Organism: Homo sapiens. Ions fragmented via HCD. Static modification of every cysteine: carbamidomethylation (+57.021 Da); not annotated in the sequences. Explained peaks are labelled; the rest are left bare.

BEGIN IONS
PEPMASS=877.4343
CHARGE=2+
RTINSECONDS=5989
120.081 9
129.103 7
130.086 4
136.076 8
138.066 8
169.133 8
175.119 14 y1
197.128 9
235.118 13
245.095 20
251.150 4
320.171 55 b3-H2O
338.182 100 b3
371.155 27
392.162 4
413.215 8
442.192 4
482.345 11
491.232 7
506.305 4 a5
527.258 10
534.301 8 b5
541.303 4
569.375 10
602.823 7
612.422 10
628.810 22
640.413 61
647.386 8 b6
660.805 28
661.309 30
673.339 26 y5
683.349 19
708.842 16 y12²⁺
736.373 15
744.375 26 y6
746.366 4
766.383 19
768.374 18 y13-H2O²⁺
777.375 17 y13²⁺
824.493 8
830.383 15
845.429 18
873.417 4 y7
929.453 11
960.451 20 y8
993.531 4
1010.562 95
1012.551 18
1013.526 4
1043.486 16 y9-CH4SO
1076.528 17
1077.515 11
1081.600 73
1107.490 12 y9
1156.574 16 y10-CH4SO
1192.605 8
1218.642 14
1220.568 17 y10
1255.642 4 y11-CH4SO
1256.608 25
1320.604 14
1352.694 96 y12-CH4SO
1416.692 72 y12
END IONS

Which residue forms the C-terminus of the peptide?
Arginine, R.

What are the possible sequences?
SLHPVLM[Oxidation]SEAPWNTR - confident, 99%

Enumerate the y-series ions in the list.
y1, y5, y6, y7, y8, y9, y10, y12 and y13.

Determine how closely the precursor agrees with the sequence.
The calculated m/z is 877.4381, so the error is -4.4 ppm.